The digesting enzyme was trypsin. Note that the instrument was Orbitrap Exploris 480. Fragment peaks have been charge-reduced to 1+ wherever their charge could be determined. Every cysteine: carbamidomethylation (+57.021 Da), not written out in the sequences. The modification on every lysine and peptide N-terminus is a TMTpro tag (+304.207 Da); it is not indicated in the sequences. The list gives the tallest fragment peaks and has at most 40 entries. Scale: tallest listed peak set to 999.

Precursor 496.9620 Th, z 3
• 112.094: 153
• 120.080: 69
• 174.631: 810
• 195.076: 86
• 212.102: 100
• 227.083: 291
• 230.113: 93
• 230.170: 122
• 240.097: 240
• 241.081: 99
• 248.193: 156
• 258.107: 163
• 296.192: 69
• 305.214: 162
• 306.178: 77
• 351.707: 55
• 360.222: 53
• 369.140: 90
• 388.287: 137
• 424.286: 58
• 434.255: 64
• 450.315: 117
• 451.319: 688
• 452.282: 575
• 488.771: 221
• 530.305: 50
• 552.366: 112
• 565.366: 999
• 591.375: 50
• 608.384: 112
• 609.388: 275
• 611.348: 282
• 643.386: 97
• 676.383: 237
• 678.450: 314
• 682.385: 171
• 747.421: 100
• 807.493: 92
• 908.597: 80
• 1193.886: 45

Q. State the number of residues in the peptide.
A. A total of 7 residues.

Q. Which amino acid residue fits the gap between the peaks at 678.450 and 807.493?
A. The gap comes to 129.043. The residue that fits is glutamate (E), residue mass 129.043.

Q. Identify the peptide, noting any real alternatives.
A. FLLEACK, probability 95%

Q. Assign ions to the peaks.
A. b2 = 565.366, y1 = 451.319, b1 = 452.282, b3 = 678.450, y2 = 611.348, y3 = 682.385, intact tag = 305.214, b4 = 807.493, y2^2+ = 306.178, imm. F = 120.080, a1 = 424.286

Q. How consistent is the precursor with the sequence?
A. The calculated m/z comes out at 496.9628, for an error of -1.7 ppm.